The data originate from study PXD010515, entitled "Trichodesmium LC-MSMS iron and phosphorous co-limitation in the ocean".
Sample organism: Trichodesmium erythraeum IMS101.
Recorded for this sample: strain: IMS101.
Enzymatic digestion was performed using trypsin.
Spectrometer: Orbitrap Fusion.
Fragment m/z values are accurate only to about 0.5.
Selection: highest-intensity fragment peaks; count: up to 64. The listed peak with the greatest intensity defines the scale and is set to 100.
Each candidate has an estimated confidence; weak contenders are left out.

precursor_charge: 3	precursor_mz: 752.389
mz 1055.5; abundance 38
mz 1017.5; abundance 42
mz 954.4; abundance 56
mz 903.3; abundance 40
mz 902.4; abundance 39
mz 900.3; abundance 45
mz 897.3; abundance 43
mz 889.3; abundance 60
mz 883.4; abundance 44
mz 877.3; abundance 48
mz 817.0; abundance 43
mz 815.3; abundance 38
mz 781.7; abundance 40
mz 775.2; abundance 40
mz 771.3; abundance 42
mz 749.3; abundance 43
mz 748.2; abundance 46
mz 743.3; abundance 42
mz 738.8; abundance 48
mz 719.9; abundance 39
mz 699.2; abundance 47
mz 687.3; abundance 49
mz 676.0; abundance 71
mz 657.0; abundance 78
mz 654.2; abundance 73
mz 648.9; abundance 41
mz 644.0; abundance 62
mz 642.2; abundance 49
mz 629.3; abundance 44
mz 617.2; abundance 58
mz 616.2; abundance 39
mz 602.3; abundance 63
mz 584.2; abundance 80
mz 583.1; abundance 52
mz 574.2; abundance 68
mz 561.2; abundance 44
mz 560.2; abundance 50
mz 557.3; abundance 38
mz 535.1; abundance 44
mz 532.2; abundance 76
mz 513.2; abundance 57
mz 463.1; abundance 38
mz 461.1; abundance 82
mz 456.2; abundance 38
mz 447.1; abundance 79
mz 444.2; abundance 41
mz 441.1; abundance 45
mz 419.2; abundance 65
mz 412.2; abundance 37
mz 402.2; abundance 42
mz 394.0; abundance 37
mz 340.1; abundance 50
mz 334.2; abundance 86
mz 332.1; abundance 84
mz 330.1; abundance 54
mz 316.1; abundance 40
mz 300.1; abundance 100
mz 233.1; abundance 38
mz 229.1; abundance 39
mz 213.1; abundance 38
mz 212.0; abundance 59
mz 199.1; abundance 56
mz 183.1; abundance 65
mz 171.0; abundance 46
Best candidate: IGEFIPNPLEENSQLIEGQK
ID confidence: 0.99
Elemental formula: C100H159N25O34
Share of listed intensity explained: 22%
Cleavages seen: 12 of 19
Protein's organism: Trichodesmium erythraeum
Identified fragments: {"171.0": "b(2)", "300.1": "b(3)", "332.1": "y(3)", "447.1": "b(4)", "461.1": "y(4)", "560.2": "b(5)", "574.2": "y(5)", "687.3": "y(6)", "771.3": "b(7)", "815.3": "y(7)", "902.4": "y(8)", "1055.5": "b(19)^2+"}